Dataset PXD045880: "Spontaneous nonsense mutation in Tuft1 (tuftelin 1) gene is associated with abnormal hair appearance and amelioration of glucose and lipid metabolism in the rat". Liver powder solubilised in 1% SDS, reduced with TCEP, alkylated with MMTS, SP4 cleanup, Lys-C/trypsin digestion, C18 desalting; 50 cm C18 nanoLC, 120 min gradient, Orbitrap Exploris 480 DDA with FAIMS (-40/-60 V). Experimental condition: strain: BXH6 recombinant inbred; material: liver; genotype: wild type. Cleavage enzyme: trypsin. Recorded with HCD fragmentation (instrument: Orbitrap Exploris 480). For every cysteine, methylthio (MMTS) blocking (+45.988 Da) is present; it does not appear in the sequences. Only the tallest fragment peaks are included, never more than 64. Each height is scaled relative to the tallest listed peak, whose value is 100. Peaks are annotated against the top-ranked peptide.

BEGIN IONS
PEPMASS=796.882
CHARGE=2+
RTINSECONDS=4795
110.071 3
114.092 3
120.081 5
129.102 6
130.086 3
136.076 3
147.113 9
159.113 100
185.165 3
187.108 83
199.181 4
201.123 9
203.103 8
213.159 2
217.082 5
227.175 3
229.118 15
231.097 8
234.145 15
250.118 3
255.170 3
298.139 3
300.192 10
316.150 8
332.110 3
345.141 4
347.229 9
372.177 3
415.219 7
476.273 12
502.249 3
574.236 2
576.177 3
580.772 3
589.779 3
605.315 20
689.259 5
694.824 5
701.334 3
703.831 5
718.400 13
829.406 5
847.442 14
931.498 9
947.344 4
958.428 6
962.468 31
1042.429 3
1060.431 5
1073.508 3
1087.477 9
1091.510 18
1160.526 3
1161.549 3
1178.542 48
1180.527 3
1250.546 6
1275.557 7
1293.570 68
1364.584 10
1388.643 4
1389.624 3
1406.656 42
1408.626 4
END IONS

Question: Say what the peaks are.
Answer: y1-H2O+ = 129.102, y1-NH3+ = 130.086, y1+ = 147.113, a2+ = 159.113, int(VL-CO) = 185.165, b2+ = 187.108, int(LS) = 201.123, int(VL) = 213.159, int(SE) = 217.082, int(LD) = 229.118, y2+ = 234.145, int(LDS-H2O) = 298.139, b3+ = 300.192, int(LDS) = 316.150, int(DSE) = 332.110, y3+ = 347.229, int(EIE) = 372.177, b4+ = 415.219, y4+ = 476.273, b5+ = 502.249, y10-H2O++ = 580.772, y10++ = 589.779, y5+ = 605.315, y12-H2O++ = 694.824, y12++ = 703.831, y6+ = 718.400, y7+ = 847.442, y8+ = 962.468, y9-H2O+ = 1073.508, y9+ = 1091.510, y10-H2O+ = 1160.526, y10+ = 1178.542, y11-H2O+ = 1275.557, y11+ = 1293.570, y12-H2O+ = 1388.643, y12-NH3+ = 1389.624, y12+ = 1406.656

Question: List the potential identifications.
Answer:
  SVLDSEDEIEELSK (prob. 99%)
Apparently also in the isolation window: TENYEEQFEMFK (2+), giving b2+ = 231.097, b3+ = 345.141, y5+ = 701.334, y8+ = 1087.477, y9+ = 1250.546, y10+ = 1364.584